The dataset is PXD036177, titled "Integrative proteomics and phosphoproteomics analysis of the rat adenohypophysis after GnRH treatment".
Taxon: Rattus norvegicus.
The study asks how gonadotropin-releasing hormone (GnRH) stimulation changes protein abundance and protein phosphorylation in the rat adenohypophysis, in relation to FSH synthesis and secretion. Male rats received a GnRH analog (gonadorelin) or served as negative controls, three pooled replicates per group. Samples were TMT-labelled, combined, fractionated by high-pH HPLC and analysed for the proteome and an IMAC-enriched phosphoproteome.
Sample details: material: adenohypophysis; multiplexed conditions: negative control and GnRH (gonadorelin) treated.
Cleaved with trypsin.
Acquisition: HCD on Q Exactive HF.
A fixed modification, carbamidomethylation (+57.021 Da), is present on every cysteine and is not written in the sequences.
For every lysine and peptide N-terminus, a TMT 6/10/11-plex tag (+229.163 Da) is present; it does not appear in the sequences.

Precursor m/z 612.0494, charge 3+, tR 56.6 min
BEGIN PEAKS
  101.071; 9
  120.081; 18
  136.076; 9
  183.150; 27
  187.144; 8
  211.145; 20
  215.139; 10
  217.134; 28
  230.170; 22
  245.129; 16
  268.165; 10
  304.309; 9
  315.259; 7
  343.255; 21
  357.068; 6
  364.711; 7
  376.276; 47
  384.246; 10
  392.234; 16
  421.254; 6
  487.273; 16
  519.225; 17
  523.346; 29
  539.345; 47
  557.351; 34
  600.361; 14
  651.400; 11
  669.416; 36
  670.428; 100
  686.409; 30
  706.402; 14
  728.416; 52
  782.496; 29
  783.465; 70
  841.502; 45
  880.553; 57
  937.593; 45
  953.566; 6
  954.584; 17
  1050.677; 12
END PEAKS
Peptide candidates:
  EQLQLLPLFFK [high]
Monoisotopic mass: 1833.1170 Da | Error: +5.1 ppm | Matched intensity: 33% | Species: Rattus norvegicus | Observed mass: 1833.126 Da | Order not fixed by the main ion series: E1-Q2, P7-F9
Annotated peaks: 376.276: y1 +K | 523.346: y2 +F | 880.553: y5 +PLF | 487.273: b2 +EQ | 600.361: b3 +L | 728.416: b4 +Q | 841.502: b5 +L | 954.584: b6 +L | 101.071: Q immonium | 120.081: F immonium | 230.170: cleaved tag
Probable co-eluting peptide: LVDLPLGLPFYK, 3+, precursor 611.71. Ions: 539.345: y2 | 557.351: b3 | 686.409: y3 | 783.465: y4 | 937.593: b7 | 953.566: y6 | 1050.677: b8